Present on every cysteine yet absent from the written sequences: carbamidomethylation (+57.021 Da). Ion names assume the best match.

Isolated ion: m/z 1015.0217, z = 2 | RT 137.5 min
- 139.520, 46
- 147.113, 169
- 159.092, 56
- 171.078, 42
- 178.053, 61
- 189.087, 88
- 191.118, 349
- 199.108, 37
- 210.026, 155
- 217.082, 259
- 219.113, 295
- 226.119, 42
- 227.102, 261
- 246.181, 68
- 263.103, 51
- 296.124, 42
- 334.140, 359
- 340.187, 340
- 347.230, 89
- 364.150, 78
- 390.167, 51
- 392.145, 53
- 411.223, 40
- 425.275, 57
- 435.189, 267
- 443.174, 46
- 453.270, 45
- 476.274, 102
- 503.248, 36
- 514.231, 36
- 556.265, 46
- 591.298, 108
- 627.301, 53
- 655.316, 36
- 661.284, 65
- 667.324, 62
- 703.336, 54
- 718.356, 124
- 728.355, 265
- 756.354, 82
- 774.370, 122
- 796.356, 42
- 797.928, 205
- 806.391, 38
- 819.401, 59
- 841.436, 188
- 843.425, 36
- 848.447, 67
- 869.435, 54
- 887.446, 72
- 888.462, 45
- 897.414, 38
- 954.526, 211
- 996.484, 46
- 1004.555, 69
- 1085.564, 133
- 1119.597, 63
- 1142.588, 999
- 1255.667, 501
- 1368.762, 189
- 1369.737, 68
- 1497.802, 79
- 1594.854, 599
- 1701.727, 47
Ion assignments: 1142.588 is y10, 1594.854 is y14, 1255.667 is y11, 334.140 is b3, 191.118 is a2, 340.187 is int. PEL, 219.113 is b2, 435.189 is b4, 728.355 is y6, 227.102 is int. PE, 217.082 is int. DT, 954.526 is y8, 797.928 is y14^2+, 1368.762 is y12, 841.436 is y7, 147.113 is y1, 1085.564 is y9, 774.370 is b7, 591.298 is y5, 476.274 is y4, 347.230 is y3, 189.087 is int. DT-28, 756.354 is b7-18, 1497.802 is y13, 364.150 is int. FDT, 887.446 is b8, 246.181 is y2, 848.447 is y15^2+, 661.284 is b6, 869.435 is b8-18, 263.103 is int. FD, 443.174 is int. DTPE, 453.270 is int. PELI, 199.108 is int. TP, 514.231 is b5-18
First choice: AFDTPELIGMLLHDETVK - 0.99
PTMs: none
Calculated mass: 2028.0238 Da
Matched intensity: 81%
Bond coverage: 16 of 17
Source protein: Uncharacterized protein (LtaPh_2117000, A0A640KFB9)
Location: 98-115
Species: Leishmania tarentolae
Order not shown by the fragments: A1-F2

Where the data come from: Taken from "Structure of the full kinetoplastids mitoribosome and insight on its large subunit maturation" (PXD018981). The study's record names Leishmania tarentolae and Trypanosoma cruzi cruzi. The digesting enzyme was trypsin. The measurements used Q Exactive as the mass spectrometer and HCD for fragmentation.